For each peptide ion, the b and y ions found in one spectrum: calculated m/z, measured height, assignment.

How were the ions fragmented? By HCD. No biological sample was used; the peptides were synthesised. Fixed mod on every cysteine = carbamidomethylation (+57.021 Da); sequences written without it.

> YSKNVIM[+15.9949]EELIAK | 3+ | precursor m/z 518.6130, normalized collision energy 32
147.113	280	y1
218.150	569	y2
251.103	120	b2
296.658	40	b5++
331.234	250	y3
353.200	30	b6++
379.198	60	b3
425.223	90	y7++
426.718	30	b7++
444.318	280	y4
481.765	80	y8++
493.241	200	b4
555.760	50	b9++
573.361	260	y5
588.321	10	y10++
592.309	999	b5
612.302	10	b10++
652.368	190	y11++
695.884	440	y12++
702.403	629	y6
705.393	180	b6
849.439	779	y7
852.428	20	b7
962.523	150	y8
981.471	10	b8
1061.591	70	y9
1110.514	40	b9
1175.634	100	y10
1223.598	20	b10

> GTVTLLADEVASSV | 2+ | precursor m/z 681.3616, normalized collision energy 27
118.086	350	y1
205.118	999	y2
292.150	220	y3
359.193	320	b4
363.187	210	y4
472.277	290	b5
585.361	210	b6
656.398	599	b7
900.467	200	b9
999.536	180	b10

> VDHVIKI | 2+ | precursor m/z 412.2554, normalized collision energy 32
132.102	260	y1
215.103	50	b2
260.197	190	y2
305.208	250	y5++
352.162	999	b3
362.721	130	y6++
373.281	70	y3
451.230	519	b4
472.349	60	y4
564.314	190	b5
609.408	70	y5
692.409	20	b6
724.435	60	y6

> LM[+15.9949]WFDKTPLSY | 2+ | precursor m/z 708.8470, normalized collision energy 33
182.081	699	y1
261.127	999	b2
269.113	969	y2
382.197	40	y3
447.206	260	b3
469.726	30	b7++
479.250	649	y4
518.252	90	b8++
580.298	160	y5
594.274	60	b4
618.310	30	b10++
708.393	210	y6
709.301	70	b5
823.420	240	y7
837.396	80	b6
938.444	340	b7
970.488	260	y8
1035.497	60	b8
1148.581	150	b9
1156.567	440	y9
1235.613	30	b10

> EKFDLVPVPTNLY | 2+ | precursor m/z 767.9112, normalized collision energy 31
182.081	190	y1
258.145	80	b2
295.165	130	y2
405.213	50	b3
409.208	100	y3
415.226	30	b7++
464.761	10	b8++
510.256	30	y4
513.287	10	b9++
520.240	90	b4
563.811	10	b10++
607.309	999	y5
620.832	30	b11++
633.324	120	b5
677.374	60	b12++
706.377	50	y6
732.393	450	b6
803.430	330	y7
829.445	80	b7
902.498	80	y8
928.514	410	b8
1126.614	40	b10
1240.657	120	b11
1353.741	30	b12

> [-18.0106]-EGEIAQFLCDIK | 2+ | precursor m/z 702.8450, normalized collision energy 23
147.113	260	y1
169.061	10	b2
260.197	90	y2
298.103	130	b3
375.224	160	y3
411.187	959	b4
462.236	50	y7++
482.225	849	b5
497.755	80	y8++
535.254	460	y4
554.297	110	y9++
610.283	260	b6
618.818	10	y10++
648.339	470	y5
757.352	440	b7
795.407	999	y6
870.436	120	b8
923.466	809	y7
994.503	729	y8
1030.466	20	b9
1107.587	20	y9
1145.493	30	b10
1258.577	20	b11

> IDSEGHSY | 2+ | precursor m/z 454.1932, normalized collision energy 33
182.081	350	y1
229.118	509	b2
269.113	120	y2
406.172	360	y3
463.194	360	y4
592.236	120	y5
679.268	789	y6
794.295	999	y7